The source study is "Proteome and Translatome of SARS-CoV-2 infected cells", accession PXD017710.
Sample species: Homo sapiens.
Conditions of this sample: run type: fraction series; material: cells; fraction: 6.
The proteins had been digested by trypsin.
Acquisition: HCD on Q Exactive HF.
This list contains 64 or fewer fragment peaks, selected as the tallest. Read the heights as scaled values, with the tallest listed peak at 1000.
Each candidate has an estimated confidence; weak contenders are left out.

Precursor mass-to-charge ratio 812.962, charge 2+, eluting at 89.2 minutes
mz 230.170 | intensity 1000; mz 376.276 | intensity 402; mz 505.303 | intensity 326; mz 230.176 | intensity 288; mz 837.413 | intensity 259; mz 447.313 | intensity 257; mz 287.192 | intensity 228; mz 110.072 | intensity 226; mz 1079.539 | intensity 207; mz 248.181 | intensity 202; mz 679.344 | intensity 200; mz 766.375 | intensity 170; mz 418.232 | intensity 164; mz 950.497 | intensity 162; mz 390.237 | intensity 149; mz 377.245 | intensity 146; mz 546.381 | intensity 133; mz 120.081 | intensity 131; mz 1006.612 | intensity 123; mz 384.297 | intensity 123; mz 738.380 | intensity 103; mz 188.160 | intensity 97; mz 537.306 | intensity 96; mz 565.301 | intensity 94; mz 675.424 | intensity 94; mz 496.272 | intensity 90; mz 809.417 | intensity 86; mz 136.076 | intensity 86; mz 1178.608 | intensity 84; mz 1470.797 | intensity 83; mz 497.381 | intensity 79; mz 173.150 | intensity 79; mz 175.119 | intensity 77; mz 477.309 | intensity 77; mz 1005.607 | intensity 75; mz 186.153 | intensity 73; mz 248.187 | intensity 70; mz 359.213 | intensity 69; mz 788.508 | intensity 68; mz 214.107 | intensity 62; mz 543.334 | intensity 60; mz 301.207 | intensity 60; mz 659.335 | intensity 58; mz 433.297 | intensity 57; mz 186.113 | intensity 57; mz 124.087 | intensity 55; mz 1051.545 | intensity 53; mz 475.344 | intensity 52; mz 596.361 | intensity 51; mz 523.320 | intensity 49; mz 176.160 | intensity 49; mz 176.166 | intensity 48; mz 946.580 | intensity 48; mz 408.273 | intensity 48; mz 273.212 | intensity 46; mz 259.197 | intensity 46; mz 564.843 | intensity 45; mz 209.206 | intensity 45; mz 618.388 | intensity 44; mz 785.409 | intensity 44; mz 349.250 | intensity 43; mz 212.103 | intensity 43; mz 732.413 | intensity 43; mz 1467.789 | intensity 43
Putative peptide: (tmt)-GMFNSALEVAK(tmt)
Confidence: high
Chemical formula: C67[13C]8H123N15[15N]2O20S; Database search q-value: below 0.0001; Protein: Ribosome biogenesis protein BMS1 homolog (BMS1, Q14692); Protein positions: 1045-1055; Species: Homo sapiens; Neutral mass: 1623.909 Da; Residues whose order the peaks leave open: none
Marked peaks: 376.276 (y1) | 447.313 (y2) | 546.381 (y3) | 675.424 (y4) | 788.508 (y5) | 946.580 (y7) | 287.192 (b1) | 418.232 (b2) | 565.301 (b3) | 679.344 (b4) | 766.375 (b5) | 837.413 (b6) | 950.497 (b7) | 1079.539 (b8) | 1178.608 (b9) | 259.197 (a1) | 390.237 (a2) | 537.306 (a3) | 738.380 (a5) | 809.417 (a6) | 1051.545 (a8) | 120.081 (imm F) | 230.170 (whole tag)